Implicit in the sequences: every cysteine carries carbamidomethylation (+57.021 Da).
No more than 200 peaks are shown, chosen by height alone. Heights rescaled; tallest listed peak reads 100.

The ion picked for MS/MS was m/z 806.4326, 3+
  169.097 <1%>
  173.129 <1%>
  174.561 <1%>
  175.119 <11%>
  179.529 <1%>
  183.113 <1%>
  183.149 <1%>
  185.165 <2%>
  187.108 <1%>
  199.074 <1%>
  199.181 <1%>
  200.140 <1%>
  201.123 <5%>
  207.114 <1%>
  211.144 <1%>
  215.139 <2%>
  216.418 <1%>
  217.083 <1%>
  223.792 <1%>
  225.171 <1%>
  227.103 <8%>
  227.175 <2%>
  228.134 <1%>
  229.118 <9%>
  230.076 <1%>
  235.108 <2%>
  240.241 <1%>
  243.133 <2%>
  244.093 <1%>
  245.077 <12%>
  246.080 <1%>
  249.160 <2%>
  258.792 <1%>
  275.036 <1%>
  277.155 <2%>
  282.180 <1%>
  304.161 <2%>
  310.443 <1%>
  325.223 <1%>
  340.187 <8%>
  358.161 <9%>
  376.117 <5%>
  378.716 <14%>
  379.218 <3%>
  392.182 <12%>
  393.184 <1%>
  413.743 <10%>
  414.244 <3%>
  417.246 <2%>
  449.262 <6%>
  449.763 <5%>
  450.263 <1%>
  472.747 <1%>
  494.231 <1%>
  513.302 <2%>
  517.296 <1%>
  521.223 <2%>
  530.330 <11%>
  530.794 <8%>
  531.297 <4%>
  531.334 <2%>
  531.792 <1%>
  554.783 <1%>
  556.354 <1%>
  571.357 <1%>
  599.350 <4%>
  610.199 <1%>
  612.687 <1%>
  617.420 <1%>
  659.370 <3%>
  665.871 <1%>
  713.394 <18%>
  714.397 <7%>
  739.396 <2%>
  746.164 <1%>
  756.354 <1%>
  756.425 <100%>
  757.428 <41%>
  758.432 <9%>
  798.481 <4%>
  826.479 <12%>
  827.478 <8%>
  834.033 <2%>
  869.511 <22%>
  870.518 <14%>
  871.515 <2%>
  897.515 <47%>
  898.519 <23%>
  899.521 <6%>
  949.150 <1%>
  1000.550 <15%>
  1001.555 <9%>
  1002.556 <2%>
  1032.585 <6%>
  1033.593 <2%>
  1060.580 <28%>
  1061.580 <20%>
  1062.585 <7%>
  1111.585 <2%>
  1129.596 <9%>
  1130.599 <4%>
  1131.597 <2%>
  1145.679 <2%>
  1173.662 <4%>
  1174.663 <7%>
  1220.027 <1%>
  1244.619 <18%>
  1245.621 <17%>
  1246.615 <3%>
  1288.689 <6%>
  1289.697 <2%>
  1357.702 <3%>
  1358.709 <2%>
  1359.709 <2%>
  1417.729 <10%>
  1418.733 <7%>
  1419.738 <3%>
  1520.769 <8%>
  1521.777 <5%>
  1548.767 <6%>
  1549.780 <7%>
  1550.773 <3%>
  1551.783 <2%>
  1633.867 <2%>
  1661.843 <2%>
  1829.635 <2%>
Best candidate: RLETVNLAYLDEMIPELLER (0.99)
Monoisotopic mass: 2416.2672 Da | Error: +3.6 ppm | Cleavages seen: 15 of 19 | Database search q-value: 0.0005 | Observed mass: 2416.276 Da
Marked peaks: 175.119 y1, 304.161 y2, 417.246 y3, 530.330 y4, 659.370 y5, 756.425 y6, 378.716 y6²⁺, 869.511 y7, 1000.550 y8, 1129.596 y9, 1244.619 y10, 1357.702 y11, 1520.769 y12, 599.350 b5, 713.394 b6, 826.479 b7, 413.743 b7²⁺, 897.515 b8, 449.262 b8²⁺, 1060.580 b9, 530.794 b9²⁺, 1173.662 b10, 1288.689 b11, 1417.729 b12, 1548.767 b13, 1661.843 b14, 513.302 y4-NH3, 739.396 y6-NH3, 1111.585 y9-H2O, 571.357 a5, 798.481 a7, 1032.585 a9, 1633.867 a14, 173.129 internal TV-CO, 183.113 internal TV-H2O, 183.149 internal IP-CO, 199.181 internal LL-CO, 200.140 internal NL-CO, 201.123 internal TV, 207.114 internal AY-CO, 211.144 internal IP, 215.139 internal LE-CO, 217.083 internal DE-CO, 227.103 internal PE, 227.175 internal LL, 228.134 internal NL, 229.118 internal LD, 235.108 internal AY, 243.133 internal LE, 245.077 internal DE, 249.160 internal YL-CO, 277.155 internal YL, 340.187 internal IPE, 358.161 internal LDE, 376.117 internal DEM, 392.182 internal YLD, 521.223 internal YLDE, 246.080 internal DE isotope, 379.218 y6²⁺ isotope, 393.184 internal YLD isotope, 414.244 b7²⁺ isotope, 449.763 b8²⁺ isotope, 450.263 b8²⁺ 2nd isotope, 531.297 b9²⁺ isotope, 531.334 y4 isotope, 714.397 b6 isotope, 757.428 y6 isotope, 758.432 y6 2nd isotope, 827.478 b7 isotope, 870.518 y7 isotope, 871.515 y7 2nd isotope, 898.519 b8 isotope, 899.521 b8 2nd isotope, 1001.555 y8 isotope, 1002.556 y8 2nd isotope, 1033.593 a9 isotope, 1061.580 b9 isotope, 1062.585 b9 2nd isotope, 1130.599 y9 isotope, 1131.597 y9 2nd isotope, 1245.621 y10 isotope, 1246.615 y10 2nd isotope, 1289.697 b11 isotope, 1358.709 y11 isotope, 1359.709 y11 2nd isotope, 1418.733 b12 isotope, 1419.738 b12 2nd isotope, 1521.777 y12 isotope, 1549.780 b13 isotope, 1550.773 b13 2nd isotope, 1551.783 b13 3rd isotope

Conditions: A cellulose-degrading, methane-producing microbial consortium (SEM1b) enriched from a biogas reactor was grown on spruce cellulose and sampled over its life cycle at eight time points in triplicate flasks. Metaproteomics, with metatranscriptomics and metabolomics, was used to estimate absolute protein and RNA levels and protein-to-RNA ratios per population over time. Sample details: organism: SEM1b microbial consortium (Ruminiclostridium thermocellum, Coprothermobacter proteolyticus, Methanothermobacter thermautotrophicus and others); material: cells from culture; medium: spruce cellulose medium; time: 13 h. Digested with trypsin. Fragment spectra were generated by HCD and measured on Q Exactive.